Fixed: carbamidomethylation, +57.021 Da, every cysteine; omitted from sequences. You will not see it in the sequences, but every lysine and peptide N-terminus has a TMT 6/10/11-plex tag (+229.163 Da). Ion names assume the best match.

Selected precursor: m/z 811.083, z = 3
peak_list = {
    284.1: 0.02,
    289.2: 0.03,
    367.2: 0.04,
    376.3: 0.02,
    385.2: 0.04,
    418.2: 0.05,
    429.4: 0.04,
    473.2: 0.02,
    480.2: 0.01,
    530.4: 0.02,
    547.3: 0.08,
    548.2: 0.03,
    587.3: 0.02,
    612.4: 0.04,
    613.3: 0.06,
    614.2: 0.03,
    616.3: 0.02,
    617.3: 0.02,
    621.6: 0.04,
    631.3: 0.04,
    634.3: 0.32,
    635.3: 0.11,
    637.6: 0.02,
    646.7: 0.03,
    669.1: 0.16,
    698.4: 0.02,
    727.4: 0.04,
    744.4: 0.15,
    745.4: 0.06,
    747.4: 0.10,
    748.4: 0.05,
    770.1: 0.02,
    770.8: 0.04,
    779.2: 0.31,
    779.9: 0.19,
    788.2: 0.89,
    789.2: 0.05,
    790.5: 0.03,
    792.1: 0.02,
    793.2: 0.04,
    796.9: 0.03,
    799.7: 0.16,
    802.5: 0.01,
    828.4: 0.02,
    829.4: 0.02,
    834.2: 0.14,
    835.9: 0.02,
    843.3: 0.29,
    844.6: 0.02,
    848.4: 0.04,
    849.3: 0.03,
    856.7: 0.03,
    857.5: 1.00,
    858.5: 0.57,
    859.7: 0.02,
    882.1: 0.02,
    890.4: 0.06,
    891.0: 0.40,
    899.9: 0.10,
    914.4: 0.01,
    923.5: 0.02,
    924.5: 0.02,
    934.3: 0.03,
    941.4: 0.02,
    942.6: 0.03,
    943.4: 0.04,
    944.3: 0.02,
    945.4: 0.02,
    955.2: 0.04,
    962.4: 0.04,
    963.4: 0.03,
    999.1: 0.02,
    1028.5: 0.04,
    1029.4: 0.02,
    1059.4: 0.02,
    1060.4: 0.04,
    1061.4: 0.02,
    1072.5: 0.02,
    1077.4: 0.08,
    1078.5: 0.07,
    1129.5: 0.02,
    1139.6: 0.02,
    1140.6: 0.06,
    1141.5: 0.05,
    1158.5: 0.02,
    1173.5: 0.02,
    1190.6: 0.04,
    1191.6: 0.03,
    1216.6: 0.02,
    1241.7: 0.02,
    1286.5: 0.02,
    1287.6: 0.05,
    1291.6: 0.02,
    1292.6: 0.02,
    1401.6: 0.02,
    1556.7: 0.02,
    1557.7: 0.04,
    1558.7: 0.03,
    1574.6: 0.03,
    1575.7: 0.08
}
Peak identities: 289.2 y2 | 418.2 y3 | 547.3 y4 | 548.2 y4 isotope | 613.3 b4-H2O | 616.3 y5-H2O | 617.3 y5-NH3 | 631.3 b4 | 634.3 y5 | 635.3 y5 isotope | 669.1 b10-H2O++ | 727.4 b5-NH3 | 744.4 b5 | 745.4 b5 isotope | 747.4 y6 | 748.4 y6 isotope | 788.2 y13++ | 834.2 b13-H2O++ | 843.3 b13++ | 844.6 y14++ | 848.4 y7 | 857.5 b6 | 858.5 b6 isotope | 899.9 b14++ | 962.4 y8 | 1059.4 y9-H2O | 1060.4 y9-NH3 | 1061.4 y9-NH3 isotope | 1077.4 y9 | 1078.5 y9 isotope | 1140.6 b8 | 1141.5 b8 isotope | 1190.6 y10 | 1191.6 y10 isotope | 1241.7 b9 | 1291.6 y11 | 1557.7 y13-NH3 | 1558.7 y13-NH3 isotope | 1574.6 y13
Proposed peptide: TENGLIPWTLDNTISEENR, confident, 99%
Modifications: only the fixed ones; Formula: C102[13C]4H168N27[15N]O37; Bonds covered: 13 of 18; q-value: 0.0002; From protein: Deubiquitinase MYSM1 (MYSM1, Q5VVJ2); Residues: 44-62; Measured neutral mass: 2430.227 Da; Order taken from the database: T1-G4, P7-W8, N18-R19

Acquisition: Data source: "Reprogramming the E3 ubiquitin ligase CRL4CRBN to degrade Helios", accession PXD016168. Material from Homo sapiens was analysed. Experimental condition: run type: fraction series; strain: Jurkat; material: cells; health: T-cell acute lymphoblastic leukemia cell line; time: 4 hours; tmt channels: vehicle (DMSO) x3, ALV1 1 µM, ALV2 1 µM; fraction: 4. Digestion was done with trypsin. The mass spectrometer used was Orbitrap Fusion Lumos, with CID as the fragmentation method. Fragments were measured at unit resolution, so match them within 0.5 m/z.